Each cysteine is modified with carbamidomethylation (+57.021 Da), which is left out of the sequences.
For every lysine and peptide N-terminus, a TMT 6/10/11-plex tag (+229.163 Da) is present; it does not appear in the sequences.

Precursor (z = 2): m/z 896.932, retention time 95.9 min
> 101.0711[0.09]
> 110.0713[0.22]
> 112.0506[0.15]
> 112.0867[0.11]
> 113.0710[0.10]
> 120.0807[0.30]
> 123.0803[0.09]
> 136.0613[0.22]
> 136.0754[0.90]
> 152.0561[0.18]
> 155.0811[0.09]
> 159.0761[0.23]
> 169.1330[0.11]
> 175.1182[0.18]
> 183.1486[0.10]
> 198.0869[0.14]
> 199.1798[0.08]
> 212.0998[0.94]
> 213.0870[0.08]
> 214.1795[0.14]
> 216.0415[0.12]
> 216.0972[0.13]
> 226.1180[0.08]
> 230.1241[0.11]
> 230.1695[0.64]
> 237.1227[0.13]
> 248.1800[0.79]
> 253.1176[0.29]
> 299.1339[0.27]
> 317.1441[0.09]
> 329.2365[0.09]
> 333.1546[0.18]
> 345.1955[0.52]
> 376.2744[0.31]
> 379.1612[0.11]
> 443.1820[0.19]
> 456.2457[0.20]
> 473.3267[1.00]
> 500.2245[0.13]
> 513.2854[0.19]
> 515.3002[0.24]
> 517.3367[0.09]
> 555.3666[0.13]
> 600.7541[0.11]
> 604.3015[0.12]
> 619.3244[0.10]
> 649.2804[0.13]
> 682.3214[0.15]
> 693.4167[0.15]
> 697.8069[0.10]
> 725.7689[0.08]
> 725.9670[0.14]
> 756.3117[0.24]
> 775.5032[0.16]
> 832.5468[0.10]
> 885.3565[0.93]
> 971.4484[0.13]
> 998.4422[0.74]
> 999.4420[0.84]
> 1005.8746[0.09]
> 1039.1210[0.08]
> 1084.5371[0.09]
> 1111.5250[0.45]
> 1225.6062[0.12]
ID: DPAY[Phospho]ELLITGGTYA
Certainty: 99%
Competing matches: none
Bonds covered: 7 of 13 | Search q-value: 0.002 | Protein match: Tetraspanin-3 (TSPAN3, O60637) | Precursor neutral mass: 1791.849 Da | Order not fixed by the main ion series: P2-A3, I8-T12, Y13-A14
Explained peaks: 253.1176 y2 +YA; 345.1955 b1 +D; 513.2854 b3 +PA; 756.3117 b4 +Y[Phospho]; 885.3565 b5 +E; 998.4422 b6 +L; 1111.5250 b7 +L; 198.0869 TGG-H2O internal; 216.0972 TGG internal; 317.1441 TGGT internal; 379.1612 GGTY internal; 136.0754 immonium Y; 216.0415 immonium Y(ph); 230.1695 intact tag; 999.4420 b6 13C

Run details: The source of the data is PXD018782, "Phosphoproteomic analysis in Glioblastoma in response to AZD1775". The sample was sourced from Homo sapiens. The study characterises how the WEE1 inhibitor AZD1775 changes tyrosine and motif-specific serine/threonine phosphorylation in glioblastoma patient-derived xenograft lines. Tumour tissue samples were TMT-labelled and multiplexed, then phosphopeptides were enriched and measured by LC-MS/MS, so each run holds several treatment conditions. Sample conditions: strain: patient-derived xenograft line GBM12; material: glioblastoma xenograft tumour tissue; health: glioblastoma; method: TMT10plex labelling. Digestion protease: trypsin. Precursors were fragmented using HCD.